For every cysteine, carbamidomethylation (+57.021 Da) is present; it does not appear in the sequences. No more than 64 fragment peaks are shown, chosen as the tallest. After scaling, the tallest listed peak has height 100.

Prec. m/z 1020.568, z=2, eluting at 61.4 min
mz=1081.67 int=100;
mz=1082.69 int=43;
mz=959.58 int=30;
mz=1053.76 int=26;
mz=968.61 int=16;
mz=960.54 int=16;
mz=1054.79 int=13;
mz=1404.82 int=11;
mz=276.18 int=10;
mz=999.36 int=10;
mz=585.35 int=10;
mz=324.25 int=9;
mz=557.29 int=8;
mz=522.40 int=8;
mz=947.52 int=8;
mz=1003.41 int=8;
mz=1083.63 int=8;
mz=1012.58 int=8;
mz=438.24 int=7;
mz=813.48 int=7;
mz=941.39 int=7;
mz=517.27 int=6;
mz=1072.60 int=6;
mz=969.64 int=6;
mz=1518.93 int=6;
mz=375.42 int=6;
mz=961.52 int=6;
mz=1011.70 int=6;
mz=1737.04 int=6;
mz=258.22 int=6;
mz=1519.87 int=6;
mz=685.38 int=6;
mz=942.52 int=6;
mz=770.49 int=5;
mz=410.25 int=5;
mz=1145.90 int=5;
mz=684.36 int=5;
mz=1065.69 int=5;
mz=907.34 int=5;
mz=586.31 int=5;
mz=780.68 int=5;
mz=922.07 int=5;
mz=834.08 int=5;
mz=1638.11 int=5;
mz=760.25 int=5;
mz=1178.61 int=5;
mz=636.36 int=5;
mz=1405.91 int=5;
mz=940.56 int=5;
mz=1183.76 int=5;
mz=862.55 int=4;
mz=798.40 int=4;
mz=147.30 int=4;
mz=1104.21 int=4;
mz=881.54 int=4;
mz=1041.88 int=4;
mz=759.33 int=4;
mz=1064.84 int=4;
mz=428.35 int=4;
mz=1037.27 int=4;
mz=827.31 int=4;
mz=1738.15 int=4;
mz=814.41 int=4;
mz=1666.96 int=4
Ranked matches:
1. FVNRPALGILPPENFVEK 99%
Molecular formula: C96H150N24O25
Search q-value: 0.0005
Protein match: 4-aminobutyrate aminotransferase, mitochondrial (ABAT, P80404)
Peptide ends: one end was not made by the enzyme
Order not shown by the fragments: F1-R4, P5-A6, G8-I9, P12-E13, F15-V16, E17-K18
Assignments:
mz=1081.67 int=100 = b10;
mz=1082.69 int=43 = b10 13C;
mz=959.58 int=30 = y8;
mz=1053.76 int=26 = a10;
mz=968.61 int=16 = b9;
mz=960.54 int=16 = y8 13C;
mz=1054.79 int=13 = n/a;
mz=1404.82 int=11 = b13;
mz=276.18 int=10 = y2;
mz=999.36 int=10 = n/a;
mz=585.35 int=10 = n/a;
mz=324.25 int=9 = n/a;
mz=557.29 int=8 = n/a;
mz=522.40 int=8 = y4;
mz=947.52 int=8 = n/a;
mz=1003.41 int=8 = n/a;
mz=1083.63 int=8 = n/a;
mz=1012.58 int=8 = n/a;
mz=438.24 int=7 = n/a;
mz=813.48 int=7 = n/a;
mz=941.39 int=7 = n/a;
mz=517.27 int=6 = b4;
mz=1072.60 int=6 = y9;
mz=969.64 int=6 = b9 13C;
mz=1518.93 int=6 = b14;
mz=375.42 int=6 = n/a;
mz=961.52 int=6 = n/a;
mz=1011.70 int=6 = parent-18(2+);
mz=1737.04 int=6 = a16;
mz=258.22 int=6 = y2-18;
mz=1519.87 int=6 = b14 13C;
mz=685.38 int=6 = b6;
mz=942.52 int=6 = n/a;
mz=770.49 int=5 = a7;
mz=410.25 int=5 = n/a;
mz=1145.90 int=5 = n/a;
mz=684.36 int=5 = n/a;
mz=1065.69 int=5 = n/a;
mz=907.34 int=5 = n/a;
mz=586.31 int=5 = n/a;
mz=780.68 int=5 = n/a;
mz=922.07 int=5 = n/a;
mz=834.08 int=5 = n/a;
mz=1638.11 int=5 = n/a;
mz=760.25 int=5 = n/a;
mz=1178.61 int=5 = b11;
mz=636.36 int=5 = y5;
mz=1405.91 int=5 = b13 13C;
mz=940.56 int=5 = a9;
mz=1183.76 int=5 = n/a;
mz=862.55 int=4 = y7;
mz=798.40 int=4 = b7;
mz=147.30 int=4 = n/a;
mz=1104.21 int=4 = n/a;
mz=881.54 int=4 = n/a;
mz=1041.88 int=4 = n/a;
mz=759.33 int=4 = n/a;
mz=1064.84 int=4 = n/a;
mz=428.35 int=4 = n/a;
mz=1037.27 int=4 = n/a;
mz=827.31 int=4 = n/a;
mz=1738.15 int=4 = n/a;
mz=814.41 int=4 = n/a;
mz=1666.96 int=4 = n/a

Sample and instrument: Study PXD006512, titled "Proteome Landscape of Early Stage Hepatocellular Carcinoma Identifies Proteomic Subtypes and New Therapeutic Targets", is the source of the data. The sample material stems from Homo sapiens. Digest: trypsin. The fragmentation method was HCD, and the measurements were made on Orbitrap Fusion. The fragment scans are low resolution (about ±0.5 m/z).